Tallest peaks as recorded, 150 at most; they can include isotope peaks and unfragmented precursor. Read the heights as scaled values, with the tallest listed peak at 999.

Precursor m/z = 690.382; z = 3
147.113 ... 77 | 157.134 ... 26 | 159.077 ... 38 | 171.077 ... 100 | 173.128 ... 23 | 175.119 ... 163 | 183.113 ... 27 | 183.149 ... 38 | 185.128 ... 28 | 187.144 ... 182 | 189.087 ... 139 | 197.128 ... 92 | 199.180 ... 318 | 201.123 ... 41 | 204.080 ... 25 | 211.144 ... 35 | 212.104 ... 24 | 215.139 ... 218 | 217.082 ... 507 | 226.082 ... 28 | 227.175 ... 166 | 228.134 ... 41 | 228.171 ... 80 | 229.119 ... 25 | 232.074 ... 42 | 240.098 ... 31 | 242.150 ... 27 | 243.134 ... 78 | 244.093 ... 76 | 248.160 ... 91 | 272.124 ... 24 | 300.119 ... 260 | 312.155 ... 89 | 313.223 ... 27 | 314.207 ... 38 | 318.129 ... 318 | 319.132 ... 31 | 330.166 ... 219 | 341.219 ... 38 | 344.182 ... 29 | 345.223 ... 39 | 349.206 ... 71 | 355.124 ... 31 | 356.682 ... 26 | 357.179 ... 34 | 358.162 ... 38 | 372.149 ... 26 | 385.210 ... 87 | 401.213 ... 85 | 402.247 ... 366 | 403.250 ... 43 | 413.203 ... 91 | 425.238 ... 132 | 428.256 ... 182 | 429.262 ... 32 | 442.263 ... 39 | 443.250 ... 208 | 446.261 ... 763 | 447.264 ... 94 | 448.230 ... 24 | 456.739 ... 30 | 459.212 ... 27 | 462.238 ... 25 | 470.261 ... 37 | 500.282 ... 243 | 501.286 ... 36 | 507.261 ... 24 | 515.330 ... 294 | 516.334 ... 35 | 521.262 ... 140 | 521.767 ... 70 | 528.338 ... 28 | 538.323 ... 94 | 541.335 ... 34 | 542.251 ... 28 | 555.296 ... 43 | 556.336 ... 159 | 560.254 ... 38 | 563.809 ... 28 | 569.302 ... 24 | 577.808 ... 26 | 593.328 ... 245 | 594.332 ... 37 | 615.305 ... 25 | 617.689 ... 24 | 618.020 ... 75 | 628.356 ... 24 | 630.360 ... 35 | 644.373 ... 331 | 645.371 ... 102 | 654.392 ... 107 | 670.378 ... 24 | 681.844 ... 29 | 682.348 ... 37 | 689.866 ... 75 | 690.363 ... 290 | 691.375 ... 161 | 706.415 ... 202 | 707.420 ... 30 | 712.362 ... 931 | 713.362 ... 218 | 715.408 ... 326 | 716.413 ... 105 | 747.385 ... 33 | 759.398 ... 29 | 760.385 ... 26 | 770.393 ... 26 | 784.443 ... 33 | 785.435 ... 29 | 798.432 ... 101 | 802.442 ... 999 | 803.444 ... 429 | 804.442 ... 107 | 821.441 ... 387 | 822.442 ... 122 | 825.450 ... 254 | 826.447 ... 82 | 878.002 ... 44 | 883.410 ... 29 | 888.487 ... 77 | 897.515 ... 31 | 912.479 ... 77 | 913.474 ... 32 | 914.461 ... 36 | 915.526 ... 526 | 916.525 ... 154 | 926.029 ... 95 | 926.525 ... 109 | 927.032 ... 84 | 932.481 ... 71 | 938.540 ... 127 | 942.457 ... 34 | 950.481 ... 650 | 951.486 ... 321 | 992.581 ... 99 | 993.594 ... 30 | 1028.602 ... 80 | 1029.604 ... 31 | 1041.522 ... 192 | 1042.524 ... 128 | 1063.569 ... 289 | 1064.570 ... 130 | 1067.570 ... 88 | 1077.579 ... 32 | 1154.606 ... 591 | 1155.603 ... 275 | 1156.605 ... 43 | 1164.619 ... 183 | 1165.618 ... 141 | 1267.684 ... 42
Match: VKALEEQNELLSAELGGLR (99%)
Modifications: none
Formula: C89H153N25O31
Calculated mass: 2068.1164 Da
Explained intensity: 37%
Source protein: Nestin (NES, P48681)
Residues: 26-44
Measured neutral mass: 2068.124 Da
Order not fixed by the main ion series: V1-K2, A3-E5, G17-L18
Peak annotations: y8 802.442 | b10 1154.606 | y9 915.526 | y8 M+1 803.444 | y4 402.247 | y6 644.373 | y7 715.408 | y5 515.330 | b10 M+1 1155.603 | b15-H2O^2 825.450 | int(ELLS) 443.250 | b9 1041.522 | y1 175.119 | y9 M+1 916.525 | b9^2 521.262 | b9 M+1 1042.524 | y8 M+2 804.442 | y7 M+1 716.413 | y6 M+1 645.371 | b7 798.432 | y10 1028.602 | b2 228.171 | b8 912.479 | y7-H2O^2 349.206 | b9^2 M+1 521.767 | y4 M+1 403.250 | b10 M+2 1156.605 | b11 1267.684 | int(LGG) 228.134 | y3 345.223 | int(KALE) 442.263 | int(LGGL) 341.219 | int(LLS) 314.207 | int(NELL) 470.261 | b2-NH3 211.144 | y5 M+1 516.334 | b5 541.335 | int(NEL) 357.179 | b8 M+1 913.474 | y10 M+1 1029.604 | y9-H2O 897.515 | b8^2 456.739 | int(KAL) 313.223 | int(EQN) 372.149 | b10^2 577.808 | b6 670.378 | b8-NH3^2 448.230
Further peaks fit a co-eluting peptide: TDTLEDLFPTTK [z=2] - y1 147.113 | b2 217.082 | y2 248.160 | b3 318.129 | y4 446.261 | b5 560.254 | y5 593.328 | y6 706.415 | y7 821.441 | y8 950.481 | y9 1063.569 | y10 1164.619

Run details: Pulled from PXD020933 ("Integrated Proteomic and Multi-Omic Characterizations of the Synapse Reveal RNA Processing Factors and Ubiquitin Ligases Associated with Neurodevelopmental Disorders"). The study's record names Homo sapiens and Mus musculus. Protein cleavage by trypsin. Instrument used: Q Exactive. Fragmentation used: HCD.